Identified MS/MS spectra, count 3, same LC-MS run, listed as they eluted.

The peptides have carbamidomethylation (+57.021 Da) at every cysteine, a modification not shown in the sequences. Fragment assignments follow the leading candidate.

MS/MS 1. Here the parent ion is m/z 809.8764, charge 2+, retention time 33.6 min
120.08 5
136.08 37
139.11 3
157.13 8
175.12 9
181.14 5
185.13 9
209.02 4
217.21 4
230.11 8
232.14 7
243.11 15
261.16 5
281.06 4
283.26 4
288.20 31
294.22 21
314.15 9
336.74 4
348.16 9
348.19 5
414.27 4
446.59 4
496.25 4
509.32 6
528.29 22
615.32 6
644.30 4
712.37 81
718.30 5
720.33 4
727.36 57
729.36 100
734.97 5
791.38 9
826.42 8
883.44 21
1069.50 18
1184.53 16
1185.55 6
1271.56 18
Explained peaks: {"y1": 175.12, "y2": 232.14, "y5": 528.29, "y6": 615.32, "y7": 712.37, "y8": 826.42, "y9": 883.44, "y11": 1069.50, "y12": 1184.53, "y13": 1271.56, "b2": 185.13, "b3": 348.19, "b7-18": 718.30, "a2": 157.13, "immonium Y": 136.08}
Candidate peptides:
1) ALYSDGEGNPSPAQGR	0.99
PTMs: none | Observed mass: 1617.738 Da

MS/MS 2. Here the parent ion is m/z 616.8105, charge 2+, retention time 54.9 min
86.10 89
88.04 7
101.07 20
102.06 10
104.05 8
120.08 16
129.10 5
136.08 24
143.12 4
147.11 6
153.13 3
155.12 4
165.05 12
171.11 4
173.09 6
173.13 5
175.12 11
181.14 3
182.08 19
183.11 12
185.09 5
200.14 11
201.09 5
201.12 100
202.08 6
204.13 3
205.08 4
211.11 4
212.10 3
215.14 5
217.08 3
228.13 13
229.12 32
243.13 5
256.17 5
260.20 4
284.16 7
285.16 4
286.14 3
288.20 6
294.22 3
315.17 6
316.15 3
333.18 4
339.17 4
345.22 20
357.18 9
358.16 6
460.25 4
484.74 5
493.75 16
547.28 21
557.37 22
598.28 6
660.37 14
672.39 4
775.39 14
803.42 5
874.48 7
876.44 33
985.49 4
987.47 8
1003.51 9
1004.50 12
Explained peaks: {"y1": 175.12, "y2": 288.20, "y3": 345.22, "y4": 460.25, "y5": 547.28, "y6": 660.37, "y7": 775.39, "y8": 876.44, "y9": 1004.50, "b2": 229.12, "b3": 357.18, "y9-17": 987.47, "y9-18^2+": 493.75, "b2-18": 211.11, "b3-18": 339.17, "a1": 88.04, "a2": 201.12, "int. GL-28": 143.12, "int. GL": 171.11, "int. TD": 217.08, "int. DGL": 286.14, "int. DLS": 316.15, "immonium L/I": 86.10, "immonium Q": 101.07}
Candidate peptides:
1) N(+0.98)LQTDLSDGLR	0.95
PTMs: deamidation on N1 | Observed mass: 1231.606 Da

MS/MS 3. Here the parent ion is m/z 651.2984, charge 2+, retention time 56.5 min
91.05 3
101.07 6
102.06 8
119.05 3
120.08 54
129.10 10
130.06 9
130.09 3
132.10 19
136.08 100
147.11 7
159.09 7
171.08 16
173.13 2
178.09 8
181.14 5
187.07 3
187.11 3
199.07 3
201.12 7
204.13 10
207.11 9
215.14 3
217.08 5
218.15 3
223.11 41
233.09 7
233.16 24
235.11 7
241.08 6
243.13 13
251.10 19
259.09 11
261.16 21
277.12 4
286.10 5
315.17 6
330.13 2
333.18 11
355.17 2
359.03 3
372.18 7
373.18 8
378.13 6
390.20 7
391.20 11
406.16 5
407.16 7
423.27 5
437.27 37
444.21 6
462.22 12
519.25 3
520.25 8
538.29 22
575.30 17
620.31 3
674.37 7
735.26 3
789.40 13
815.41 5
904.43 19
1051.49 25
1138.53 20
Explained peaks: {"y1": 147.11, "y2": 204.13, "y3": 333.18, "y4": 462.22, "y5": 575.30, "y6": 674.37, "y7": 789.40, "y8": 904.43, "y9": 1051.49, "y10": 1138.53, "b2": 251.10, "y1-18": 129.10, "y1-17": 130.09, "y2-17": 187.11, "y3-18": 315.17, "y4-18": 444.21, "b2-18": 233.09, "a2": 223.11, "int. EG": 187.07, "int. SF-28": 207.11, "int. LE-28": 215.14, "int. SF": 235.11, "int. EE-18": 241.08, "int. LE": 243.13, "int. EE": 259.09, "int. DDV": 330.13, "int. LEE": 372.18, "int. FDD": 378.13, "immonium E": 102.06, "immonium F": 120.08, "immonium Y": 136.08}
Candidate peptides:
1) YSFDDVLEEGK	0.99
PTMs: none | Observed mass: 1300.582 Da

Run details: Taxon: Homo sapiens. Sample details: run type: fraction series; material: primary fibroblasts, quiescent; genotype: mixed 1:1: Atg5 knockout and wild type with vector; method: SILAC 13C6 Arg/Lys heavy (wild type) vs light (Atg5-/-), high-pH fractionation, Q Exactive; silac mix: heavy wild type plus vector, light Atg5-/-; fraction: fraction 2. Fragmented using HCD.